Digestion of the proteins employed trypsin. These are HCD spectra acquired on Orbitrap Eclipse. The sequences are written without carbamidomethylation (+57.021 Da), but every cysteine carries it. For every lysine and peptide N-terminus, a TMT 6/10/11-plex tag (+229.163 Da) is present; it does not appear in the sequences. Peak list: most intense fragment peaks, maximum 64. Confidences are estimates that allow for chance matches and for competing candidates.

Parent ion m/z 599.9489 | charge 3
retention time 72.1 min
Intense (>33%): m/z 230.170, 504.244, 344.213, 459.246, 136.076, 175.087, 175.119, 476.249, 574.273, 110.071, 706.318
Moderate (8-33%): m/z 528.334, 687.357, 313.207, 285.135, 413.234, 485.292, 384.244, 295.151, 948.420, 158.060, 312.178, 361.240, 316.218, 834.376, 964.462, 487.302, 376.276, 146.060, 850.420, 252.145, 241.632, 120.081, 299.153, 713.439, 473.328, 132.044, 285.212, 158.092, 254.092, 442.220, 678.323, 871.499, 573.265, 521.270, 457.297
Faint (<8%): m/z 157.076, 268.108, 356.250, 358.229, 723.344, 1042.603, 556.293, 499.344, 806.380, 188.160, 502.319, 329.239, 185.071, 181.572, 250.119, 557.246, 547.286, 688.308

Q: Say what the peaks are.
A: 175.119 = y1 +R, 312.178 = y2 +H, 459.246 = y3 +F, 574.273 = y4 +D, 687.357 = y5 +L, 850.420 = y6 +Y, 964.462 = y7 +N, 344.213 = b1 +N, 504.244 = b2 +C, 706.318 = b3 +W(ox), 834.376 = b4 +Q, 948.420 = b5 +N, 158.092 = y1-NH3, 295.151 = y2-NH3, 442.220 = y3-NH3, 557.246 = y4-NH3, 688.308 = b3-H2O, 316.218 = a1, 476.249 = a2, 678.323 = a3, 806.380 = a4, 285.135 = internal-FH, 110.071 = imm(H), 120.081 = imm(F), 136.076 = imm(Y), 230.170 = tag ion

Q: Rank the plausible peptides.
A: NCW(ox)QNYLDFHR - fairly confident

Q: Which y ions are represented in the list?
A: y1, y2, y3, y4, y5, y6 and y7.

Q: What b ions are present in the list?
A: b1, b2, b3, b4 and b5.

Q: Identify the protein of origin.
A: Cytochrome c oxidase subunit 6B1 (Cox6b1, P56391), residues 29 to 39.

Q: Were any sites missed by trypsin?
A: No missed cleavages.